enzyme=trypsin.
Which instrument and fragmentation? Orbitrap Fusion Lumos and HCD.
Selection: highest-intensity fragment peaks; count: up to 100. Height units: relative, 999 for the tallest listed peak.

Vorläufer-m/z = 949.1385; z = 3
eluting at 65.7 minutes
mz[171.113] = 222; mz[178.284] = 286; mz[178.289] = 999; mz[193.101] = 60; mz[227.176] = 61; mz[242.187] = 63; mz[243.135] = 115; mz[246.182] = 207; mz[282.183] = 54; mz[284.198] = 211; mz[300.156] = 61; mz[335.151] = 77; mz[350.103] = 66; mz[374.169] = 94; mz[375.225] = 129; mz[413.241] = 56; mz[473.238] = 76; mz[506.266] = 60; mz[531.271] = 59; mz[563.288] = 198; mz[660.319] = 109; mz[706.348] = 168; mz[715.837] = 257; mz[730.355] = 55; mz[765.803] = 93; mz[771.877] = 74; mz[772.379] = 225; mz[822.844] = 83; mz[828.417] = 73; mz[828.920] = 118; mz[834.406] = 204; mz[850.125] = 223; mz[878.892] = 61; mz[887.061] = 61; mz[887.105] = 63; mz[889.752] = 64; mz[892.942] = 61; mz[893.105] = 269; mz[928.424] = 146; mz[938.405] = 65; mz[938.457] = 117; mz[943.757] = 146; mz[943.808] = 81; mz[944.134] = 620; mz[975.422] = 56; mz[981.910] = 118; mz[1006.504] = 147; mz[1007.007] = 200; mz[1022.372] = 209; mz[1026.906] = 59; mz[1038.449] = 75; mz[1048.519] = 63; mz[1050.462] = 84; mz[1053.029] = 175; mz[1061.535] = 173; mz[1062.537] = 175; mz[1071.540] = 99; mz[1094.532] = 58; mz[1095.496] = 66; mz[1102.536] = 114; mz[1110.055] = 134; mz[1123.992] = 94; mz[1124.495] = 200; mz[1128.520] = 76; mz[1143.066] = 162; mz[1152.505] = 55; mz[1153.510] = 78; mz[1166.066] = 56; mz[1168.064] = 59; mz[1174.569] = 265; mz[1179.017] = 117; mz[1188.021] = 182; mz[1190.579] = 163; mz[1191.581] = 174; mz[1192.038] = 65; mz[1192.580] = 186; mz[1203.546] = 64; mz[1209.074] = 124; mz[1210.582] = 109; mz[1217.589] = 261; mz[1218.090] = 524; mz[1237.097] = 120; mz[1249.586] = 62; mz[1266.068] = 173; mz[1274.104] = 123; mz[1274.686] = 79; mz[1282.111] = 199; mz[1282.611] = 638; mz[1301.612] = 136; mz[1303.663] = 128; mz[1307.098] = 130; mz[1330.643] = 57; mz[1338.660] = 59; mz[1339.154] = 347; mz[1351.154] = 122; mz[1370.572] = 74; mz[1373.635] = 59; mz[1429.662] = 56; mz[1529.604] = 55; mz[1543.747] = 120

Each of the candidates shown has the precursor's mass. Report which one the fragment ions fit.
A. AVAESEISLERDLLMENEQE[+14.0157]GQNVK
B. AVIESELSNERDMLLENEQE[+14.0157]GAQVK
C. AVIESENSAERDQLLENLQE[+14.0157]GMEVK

C, AVIESENSAERDQLLENLQE[+14.0157]GMEVK.

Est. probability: 90%
Ion assignments: 171.11 b2, 284.20 b3, 246.18 y2, 834.41 y7, 1007.01 b18^2 M+1, 563.29 y5, 1192.58 y10 M+2, 1062.54 y9 M+1, 1191.58 y10 M+1, 1061.54 y9, 706.35 y6, 1190.58 y10, 1006.50 b18^2, 1301.61 b12, 375.23 y3, 1303.66 y11, 828.92 b15^2 M+1, 771.88 b14^2, 828.42 b15^2, 892.94 b16^2, 506.27 y4, 531.27 y9^2, 1429.66 b13, 413.24 b4